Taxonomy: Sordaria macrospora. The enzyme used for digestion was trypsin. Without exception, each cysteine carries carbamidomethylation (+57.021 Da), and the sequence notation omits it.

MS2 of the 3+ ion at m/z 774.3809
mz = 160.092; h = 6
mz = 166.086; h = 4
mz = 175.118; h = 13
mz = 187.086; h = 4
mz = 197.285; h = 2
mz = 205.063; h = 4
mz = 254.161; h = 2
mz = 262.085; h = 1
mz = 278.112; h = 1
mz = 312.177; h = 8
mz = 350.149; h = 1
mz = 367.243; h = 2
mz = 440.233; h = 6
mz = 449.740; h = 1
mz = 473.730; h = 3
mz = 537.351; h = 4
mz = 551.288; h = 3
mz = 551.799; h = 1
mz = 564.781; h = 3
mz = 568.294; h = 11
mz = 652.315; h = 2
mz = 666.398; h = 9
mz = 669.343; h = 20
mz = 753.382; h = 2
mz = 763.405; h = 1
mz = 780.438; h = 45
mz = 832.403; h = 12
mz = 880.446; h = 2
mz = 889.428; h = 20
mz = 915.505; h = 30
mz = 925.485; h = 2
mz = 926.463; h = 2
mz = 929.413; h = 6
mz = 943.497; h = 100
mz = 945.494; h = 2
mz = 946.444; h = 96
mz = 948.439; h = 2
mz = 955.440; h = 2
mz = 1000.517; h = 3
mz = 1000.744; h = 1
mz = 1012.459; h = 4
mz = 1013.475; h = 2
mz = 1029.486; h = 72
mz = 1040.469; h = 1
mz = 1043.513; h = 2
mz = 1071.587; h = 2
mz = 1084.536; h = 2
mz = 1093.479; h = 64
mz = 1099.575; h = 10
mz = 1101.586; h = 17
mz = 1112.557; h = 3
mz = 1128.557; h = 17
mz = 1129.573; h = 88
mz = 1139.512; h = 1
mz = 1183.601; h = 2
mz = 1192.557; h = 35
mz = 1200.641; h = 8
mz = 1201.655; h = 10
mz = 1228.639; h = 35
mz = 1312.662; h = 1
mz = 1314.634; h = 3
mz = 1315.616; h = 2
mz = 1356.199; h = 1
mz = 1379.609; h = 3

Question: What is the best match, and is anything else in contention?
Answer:
  RPLGLENYWVM(+15.99)GGYTQQHR | 0.99

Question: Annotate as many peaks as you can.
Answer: 943.497 b8, 946.444 y8, 1129.573 b9, 1029.486 y9-CH4SO, 1093.479 y9, 780.438 b7, 1228.639 b10, 1192.557 y10, 915.505 a8, 669.343 y5, 889.428 y7, 1128.557 y10-CH4SO, 1101.586 a9, 175.118 y1, 832.403 y6, 568.294 y4, 666.398 b6, 312.177 y2, 440.233 y3, 929.413 y8-NH3, 537.351 b5, 205.063 internal-M(+15.99)G, 473.730 y8++, 1314.634 y11-CH4SO, 1112.557 b9-NH3, 254.161 b2, 925.485 b8-H2O, 652.315 y5-NH3, 926.463 b8-NH3, 367.243 b3, 350.149 internal-YW, 763.405 b7-NH3, 262.085 internal-M(+15.99)GG, 278.112 internal-NY

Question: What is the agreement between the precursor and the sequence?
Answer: The calculated m/z equals 774.3796; accordingly, the error equals +1.6 ppm.

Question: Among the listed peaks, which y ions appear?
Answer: y1, y2, y3, y4, y5, y6, y7, y8, y9 and y10.